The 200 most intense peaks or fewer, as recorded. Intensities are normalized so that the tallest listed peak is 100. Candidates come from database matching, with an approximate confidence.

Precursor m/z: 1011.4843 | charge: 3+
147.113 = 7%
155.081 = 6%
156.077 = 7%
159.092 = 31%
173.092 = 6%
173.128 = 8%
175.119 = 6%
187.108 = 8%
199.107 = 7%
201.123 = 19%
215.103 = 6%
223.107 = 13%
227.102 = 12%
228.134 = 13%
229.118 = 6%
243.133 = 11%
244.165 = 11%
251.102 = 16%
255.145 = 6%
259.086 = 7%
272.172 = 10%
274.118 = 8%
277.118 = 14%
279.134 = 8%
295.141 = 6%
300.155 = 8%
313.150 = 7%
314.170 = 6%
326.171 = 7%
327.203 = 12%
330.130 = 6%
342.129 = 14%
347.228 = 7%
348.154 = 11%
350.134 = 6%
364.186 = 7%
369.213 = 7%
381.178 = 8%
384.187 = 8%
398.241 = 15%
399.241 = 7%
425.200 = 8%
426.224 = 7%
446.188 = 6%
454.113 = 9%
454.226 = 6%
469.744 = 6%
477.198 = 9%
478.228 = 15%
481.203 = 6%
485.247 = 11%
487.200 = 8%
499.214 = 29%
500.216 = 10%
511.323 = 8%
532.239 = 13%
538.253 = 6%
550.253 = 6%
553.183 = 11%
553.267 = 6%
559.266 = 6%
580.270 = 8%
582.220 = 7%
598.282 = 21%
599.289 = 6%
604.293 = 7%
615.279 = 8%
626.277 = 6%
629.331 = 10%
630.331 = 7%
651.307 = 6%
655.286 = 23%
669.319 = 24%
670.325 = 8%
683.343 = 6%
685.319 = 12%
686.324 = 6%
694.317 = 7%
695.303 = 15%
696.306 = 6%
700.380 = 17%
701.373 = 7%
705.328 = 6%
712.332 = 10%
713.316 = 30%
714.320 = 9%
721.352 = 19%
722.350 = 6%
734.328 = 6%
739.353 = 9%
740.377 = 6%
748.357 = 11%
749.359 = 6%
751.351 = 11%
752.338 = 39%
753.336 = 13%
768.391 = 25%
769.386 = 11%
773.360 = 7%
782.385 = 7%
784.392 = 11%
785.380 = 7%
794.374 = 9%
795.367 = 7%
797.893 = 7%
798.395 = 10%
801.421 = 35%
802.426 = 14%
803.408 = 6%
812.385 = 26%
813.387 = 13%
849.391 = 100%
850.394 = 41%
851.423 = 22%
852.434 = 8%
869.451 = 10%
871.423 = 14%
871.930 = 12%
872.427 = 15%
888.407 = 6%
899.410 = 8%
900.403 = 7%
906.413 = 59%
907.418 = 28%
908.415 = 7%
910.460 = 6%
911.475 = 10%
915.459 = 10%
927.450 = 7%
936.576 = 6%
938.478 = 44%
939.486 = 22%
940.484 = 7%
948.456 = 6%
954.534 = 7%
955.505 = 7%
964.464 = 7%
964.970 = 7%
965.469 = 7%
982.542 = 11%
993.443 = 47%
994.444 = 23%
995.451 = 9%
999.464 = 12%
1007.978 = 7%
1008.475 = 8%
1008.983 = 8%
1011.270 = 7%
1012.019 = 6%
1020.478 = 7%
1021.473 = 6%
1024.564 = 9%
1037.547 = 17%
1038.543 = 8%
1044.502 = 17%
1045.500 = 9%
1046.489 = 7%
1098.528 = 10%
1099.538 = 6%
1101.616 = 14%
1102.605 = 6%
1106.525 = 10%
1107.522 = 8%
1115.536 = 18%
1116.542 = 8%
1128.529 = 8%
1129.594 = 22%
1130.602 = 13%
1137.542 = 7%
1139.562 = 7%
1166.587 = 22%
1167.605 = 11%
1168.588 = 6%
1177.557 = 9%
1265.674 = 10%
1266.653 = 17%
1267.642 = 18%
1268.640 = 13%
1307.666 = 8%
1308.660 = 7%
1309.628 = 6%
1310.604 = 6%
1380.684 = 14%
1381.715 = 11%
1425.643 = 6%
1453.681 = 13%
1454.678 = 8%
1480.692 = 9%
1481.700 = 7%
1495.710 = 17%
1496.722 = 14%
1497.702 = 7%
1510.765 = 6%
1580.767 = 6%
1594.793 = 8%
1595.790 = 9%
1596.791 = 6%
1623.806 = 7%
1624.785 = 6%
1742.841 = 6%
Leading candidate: SYIEGYVPSQADVAVFEAISGPPPADLCH, 0.99
Calculated monoisotopic mass: 3031.4273 Da
Cleavages seen: 17 of 28
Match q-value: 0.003
Species: Rattus norvegicus
Stretches of unproven order: S1-Y2, E4-G5, P8-A14, F16-E17, P24-A25, D26-L27
Fragment ions:
y(8) 849.391
y(9) 906.413
y(10) 993.443
y(8) iso1 850.394
y(7) 752.338
b(6) 713.316
int PSQAD 499.214
y(9) iso1 907.418
b(7) 812.385
y(10) iso1 994.444
y(6) 655.286
int PSQADV 598.282
b(2) 251.102
int PPPAD 478.228
b(6)-H2O 695.303
a(2) 223.107
b(5)-H2O 532.239
b(7) iso1 813.387
y(14) 1453.681
y(7) iso1 753.336
a(6) 685.319
int FEA 348.154
y(11) 1106.525
int PADLC 500.216
b(14) 1480.692
b(7)-H2O 794.374
y(10) iso2 995.451
b(6) iso1 714.320
y(12) 1177.557
y(8)^2+ 425.200
y(14) iso1 1454.678
int PSQA 384.187
y(11) iso1 1107.522
int PPAD 381.178
int IEG 300.155
y(4) 487.200
int PSQ 313.150
b(14) iso1 1481.700
b(3) 364.186
y(2) 259.086
y(9) iso2 908.415
y(1) 156.077
int PSQADV iso1 599.289
y(9)-H2O 888.407
b(5) 550.253
int PSQ-H2O 295.141
int EAI 314.170
b(6)-H2O iso1 696.306
a(6) iso1 686.324
int EGY 350.134
y(7)-H2O 734.328

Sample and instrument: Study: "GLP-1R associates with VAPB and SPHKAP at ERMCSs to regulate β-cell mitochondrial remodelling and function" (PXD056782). Sample organism: Rattus norvegicus. The protein sample was treated with trypsin for digestion. Setup: Q Exactive, HCD.